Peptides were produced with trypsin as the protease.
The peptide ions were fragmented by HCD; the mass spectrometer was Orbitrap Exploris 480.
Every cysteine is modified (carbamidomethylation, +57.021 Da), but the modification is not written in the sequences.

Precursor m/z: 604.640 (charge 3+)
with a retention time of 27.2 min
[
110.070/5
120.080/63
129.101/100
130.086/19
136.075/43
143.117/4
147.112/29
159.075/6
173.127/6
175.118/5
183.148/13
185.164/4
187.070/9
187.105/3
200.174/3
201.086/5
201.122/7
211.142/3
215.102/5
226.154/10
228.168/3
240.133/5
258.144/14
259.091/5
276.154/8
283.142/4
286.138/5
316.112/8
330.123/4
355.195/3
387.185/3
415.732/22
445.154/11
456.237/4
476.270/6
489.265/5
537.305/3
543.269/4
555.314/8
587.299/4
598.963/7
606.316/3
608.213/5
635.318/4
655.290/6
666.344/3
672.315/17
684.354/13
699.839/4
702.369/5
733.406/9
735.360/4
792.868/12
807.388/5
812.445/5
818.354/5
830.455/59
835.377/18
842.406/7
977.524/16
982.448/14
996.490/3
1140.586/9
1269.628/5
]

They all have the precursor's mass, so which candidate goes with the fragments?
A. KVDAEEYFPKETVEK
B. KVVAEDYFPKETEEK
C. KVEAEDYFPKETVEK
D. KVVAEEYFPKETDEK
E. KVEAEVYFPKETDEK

Option: A; peptide: KVDAEEYFPKETVEK.

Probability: 99%
Peak annotations:
120.080: F immonium
129.101: y1-H2O
130.086: y1-NH3
136.075: Y immonium
147.112: y1
159.075: internal DA-CO
173.127: internal TV-CO
187.070: internal DA
187.105: internal VD-CO
200.174: a2
201.086: internal AE
201.122: internal TV
211.142: b2-NH3
215.102: internal VD
226.154: internal PK
228.168: b2
258.144: y2-H2O
259.091: internal EE
276.154: y2
286.138: internal VDA
316.112: internal DAE
355.195: internal PKE
415.732: y7++
445.154: internal DAEE
476.270: y4
489.265: y8++
543.269: b5
555.314: internal PKETV
587.299: y5-H2O
598.963: parent-NH3+++
635.318: y10++
655.290: b6-NH3
672.315: b6
684.354: internal PKETVE
699.839: y11++
733.406: y6
735.360: y12++
792.868: y13++
807.388: a7
812.445: y7-H2O
818.354: b7-NH3
830.455: y7
835.377: b7
842.406: y14++
977.524: y8
982.448: b8
1140.586: y9
1269.628: y10